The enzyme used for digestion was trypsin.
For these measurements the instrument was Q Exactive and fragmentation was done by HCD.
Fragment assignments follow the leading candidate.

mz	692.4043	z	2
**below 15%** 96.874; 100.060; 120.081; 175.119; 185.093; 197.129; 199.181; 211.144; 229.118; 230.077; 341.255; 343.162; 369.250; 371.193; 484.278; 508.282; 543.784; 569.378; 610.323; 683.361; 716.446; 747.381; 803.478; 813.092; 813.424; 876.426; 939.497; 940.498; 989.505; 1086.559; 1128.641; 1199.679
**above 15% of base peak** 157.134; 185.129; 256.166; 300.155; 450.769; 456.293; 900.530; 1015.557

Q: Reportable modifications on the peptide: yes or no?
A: No.

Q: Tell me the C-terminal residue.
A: Arginine, R.

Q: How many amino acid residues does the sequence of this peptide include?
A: It contains 13 residues.

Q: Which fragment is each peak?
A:
120.081	Imm-F
157.134	a2
175.119	y1
185.093	internal-PS
185.129	b2
211.144	internal-LP
229.118	internal-ID
256.166	b3
300.155	internal-AID
341.255	a4
369.250	b4
450.769	y8++
456.293	y4
484.278	b5
508.282	y9++
569.378	y5
716.446	y6
803.478	y7
900.530	y8
1015.557	y9
1128.641	y10
1199.679	y11

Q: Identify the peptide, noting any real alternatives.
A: ALAIDPSFLPALR, 99%

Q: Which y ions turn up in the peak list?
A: y1, y4, y5, y6, y7, y8, y9, y10 and y11.

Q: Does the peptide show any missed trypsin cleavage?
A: None present.

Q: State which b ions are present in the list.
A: b2, b3, b4 and b5.

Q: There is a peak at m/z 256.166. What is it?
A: m/z: 256.166 | Ion: b3 | Description: the first 3 residues (ALA), charge 1+